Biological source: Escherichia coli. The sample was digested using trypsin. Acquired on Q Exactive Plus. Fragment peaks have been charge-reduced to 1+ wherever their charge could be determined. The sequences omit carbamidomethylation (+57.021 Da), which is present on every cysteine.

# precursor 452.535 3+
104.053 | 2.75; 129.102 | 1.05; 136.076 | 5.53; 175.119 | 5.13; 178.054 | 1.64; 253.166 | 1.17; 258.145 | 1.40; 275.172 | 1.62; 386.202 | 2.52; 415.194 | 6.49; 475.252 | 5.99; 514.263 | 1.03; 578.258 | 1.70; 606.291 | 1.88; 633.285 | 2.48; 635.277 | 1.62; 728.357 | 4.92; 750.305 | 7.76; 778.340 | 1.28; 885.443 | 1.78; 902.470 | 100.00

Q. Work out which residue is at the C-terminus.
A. Lysine (K).

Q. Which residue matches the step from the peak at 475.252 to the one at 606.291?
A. The gap amounts to 131.039; the matching residue is methionine (M) at residue mass 131.040.

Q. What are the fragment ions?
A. 104.053 (M immonium), 129.102 (y1-H2O), 136.076 (Y immonium), 258.145 (y2-NH3), 275.172 (y2), 386.202 (y3-H2O), 415.194 (b3), 475.252 (y4), 578.258 (b4), 606.291 (y5), 635.277 (b5), 750.305 (b6), 778.340 (y7)

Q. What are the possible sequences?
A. REEYGDMAEQK
Estimated probability: 99%

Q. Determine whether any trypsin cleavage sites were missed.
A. 1 skipped, after R1.

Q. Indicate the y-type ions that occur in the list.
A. y2, y4, y5 and y7.

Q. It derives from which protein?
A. Serine transporter SdaC (sdaC, P0AAD7), residues 236 to 246.